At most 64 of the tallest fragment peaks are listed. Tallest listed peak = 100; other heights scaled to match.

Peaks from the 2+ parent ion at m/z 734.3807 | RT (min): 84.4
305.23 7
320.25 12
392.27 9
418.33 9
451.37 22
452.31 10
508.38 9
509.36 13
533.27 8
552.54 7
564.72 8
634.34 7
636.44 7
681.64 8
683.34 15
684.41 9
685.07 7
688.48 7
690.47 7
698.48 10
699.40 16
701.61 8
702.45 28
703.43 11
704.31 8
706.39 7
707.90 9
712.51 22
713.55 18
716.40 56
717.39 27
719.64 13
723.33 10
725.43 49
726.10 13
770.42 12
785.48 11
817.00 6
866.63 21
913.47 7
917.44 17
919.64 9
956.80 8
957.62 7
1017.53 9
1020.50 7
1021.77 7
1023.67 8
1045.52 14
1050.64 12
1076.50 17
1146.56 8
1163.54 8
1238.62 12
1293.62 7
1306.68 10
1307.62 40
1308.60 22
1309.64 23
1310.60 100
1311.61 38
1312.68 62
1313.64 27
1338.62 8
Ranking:
- (tmtpro)-SYQSFQTFR, near certain
Modifications: a TMTpro tag on the N-terminus
Formula: C61[13C]7H99N15[15N]2O19
Explained intensity: 19%
Backbone bonds with an ion: 8 of 8
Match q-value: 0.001
Protein match: General transcription factor 3C polypeptide 1 (GTF3C1, Q12789)
Protein positions: 1446-1454
Species: Homo sapiens
Measured neutral mass: 1466.747 Da
Order not fixed by the main ion series: none
Assignments:
- prec-H2O++, 725.43
- b5, 917.44
- y8, 1076.50
- b3, 683.34
- b6, 1045.52
- b4, 770.42
- y6, 785.48
- y5, 698.48
- b1, 392.27
- b7, 1146.56
- y4-H2O, 533.27
- y7, 913.47
- b8, 1293.62
- y2-NH3, 305.23

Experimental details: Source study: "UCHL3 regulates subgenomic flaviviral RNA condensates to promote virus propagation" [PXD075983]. Organism(s): Homo sapiens. Experimental condition: strain: HEK293; material: streptavidin pulldown of cell lysate; extract: biotinylated proteins (BASU proximity labelling, streptavidin enrichment); mixed conditions: ZIKV sfRNA-BoxB or control RNA motif, Zika virus or mock infection. Protein cleavage by trypsin. Run on Q Exactive HF, fragmented with CID. Expect fragment mass errors of up to 0.5 m/z.